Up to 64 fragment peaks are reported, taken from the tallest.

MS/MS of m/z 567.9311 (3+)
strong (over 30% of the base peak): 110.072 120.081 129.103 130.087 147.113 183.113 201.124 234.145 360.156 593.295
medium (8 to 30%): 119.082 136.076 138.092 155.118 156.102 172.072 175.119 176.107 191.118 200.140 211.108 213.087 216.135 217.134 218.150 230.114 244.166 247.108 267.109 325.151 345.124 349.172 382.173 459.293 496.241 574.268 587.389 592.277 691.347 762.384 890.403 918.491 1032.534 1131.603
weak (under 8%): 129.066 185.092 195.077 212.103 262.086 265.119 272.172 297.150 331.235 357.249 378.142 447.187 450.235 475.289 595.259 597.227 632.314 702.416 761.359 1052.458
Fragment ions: y1 147.11, y2 234.15, y3 349.17, y4 496.24, y5 593.30, y5++ 297.15, y9 1052.46, y10++ 595.26, y1-H2O 129.10, y1-NH3 130.09, y2-H2O 216.14, b2-H2O 211.11, b3-H2O 325.15, b4-H2O 382.17, b6-H2O 632.31, b7-H2O 761.36, b8-H2O 890.40, a2 201.12, int. NG 172.07, int. NP 212.10, int. HE 267.11, int. PFD 360.16, int. PFDS 447.19, Imm-H 110.07, Imm-F 120.08
Suggested sequence: EVNGIHEESNPFDSK
Probability: 99%
PTMs: none | Chemical formula: C72H108N20O28 | Mass error: +4.3 ppm | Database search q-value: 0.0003 | Source protein: LIM domain only 7 (Lmo7, A0AAQ4VMW3) | Location: 1163-1177 | Organism: Mus musculus | Stretches of unproven order: E1-I5, E7-N10
Probably co-isolated: KTC(+57.02)TTVAFTQVNSEDKGALAK, charge 4, m/z 568.05; its peaks: y2 218.15, y3 331.24, y5 459.29, y6 587.39, b5 592.28, b6 691.35, y7 702.42, b7 762.38, y9 918.49, y10 1032.53, y11 1131.60

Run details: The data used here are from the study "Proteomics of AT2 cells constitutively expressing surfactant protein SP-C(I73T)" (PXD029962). Taxon: Mus musculus. Sample conditions: strain: C57BL/6J; material: isolated lung alveolar type 2 cells; genotype: Sftpc I73T knock-in (I73T/CreERT). Proteins were subjected to digestion with trypsin. For these measurements the instrument was Q Exactive HF and fragmentation was done by HCD.